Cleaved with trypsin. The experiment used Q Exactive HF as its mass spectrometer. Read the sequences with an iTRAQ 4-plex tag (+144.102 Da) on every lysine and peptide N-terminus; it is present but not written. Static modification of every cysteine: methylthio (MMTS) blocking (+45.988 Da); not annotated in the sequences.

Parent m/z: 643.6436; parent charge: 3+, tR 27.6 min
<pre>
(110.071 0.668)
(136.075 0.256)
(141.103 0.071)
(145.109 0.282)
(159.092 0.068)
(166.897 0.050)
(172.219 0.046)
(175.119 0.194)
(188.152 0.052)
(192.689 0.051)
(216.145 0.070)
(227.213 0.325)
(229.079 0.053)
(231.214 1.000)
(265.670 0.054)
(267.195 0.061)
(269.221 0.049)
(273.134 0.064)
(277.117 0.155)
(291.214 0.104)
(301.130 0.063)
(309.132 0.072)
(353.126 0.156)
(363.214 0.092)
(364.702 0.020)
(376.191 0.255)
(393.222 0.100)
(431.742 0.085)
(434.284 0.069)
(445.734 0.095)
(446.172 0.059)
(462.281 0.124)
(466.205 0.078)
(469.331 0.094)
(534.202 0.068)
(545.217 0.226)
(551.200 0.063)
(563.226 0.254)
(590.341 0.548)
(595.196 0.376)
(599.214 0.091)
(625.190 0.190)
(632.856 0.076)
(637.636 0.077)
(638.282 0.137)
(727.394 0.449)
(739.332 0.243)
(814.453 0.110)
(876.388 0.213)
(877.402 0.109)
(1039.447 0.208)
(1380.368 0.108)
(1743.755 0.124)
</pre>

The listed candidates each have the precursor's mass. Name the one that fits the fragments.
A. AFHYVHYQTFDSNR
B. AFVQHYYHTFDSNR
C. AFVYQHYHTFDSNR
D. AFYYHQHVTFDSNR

B, that is, AFVQHYYHTFDSNR. Series b and y, matched ions: 6 for A, 12 for B, 10 for C and 6 for D.

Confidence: 99%
What each peak is:
- 175.119: y1
- 376.191: y3
- 638.282: y5
- 739.332: y6
- 876.388: y7
- 1039.447: y8
- 216.145: b1
- 363.214: b2
- 462.281: b3
- 590.341: b4
- 727.394: b5
- 445.734: b6^2
- 188.152: a1
- 434.284: a3
- 637.636: precursor-H2O^3
- 273.134: internal HY-CO
- 301.130: internal HY
- 110.071: H immonium
- 136.075: Y immonium
- 145.109: tag ion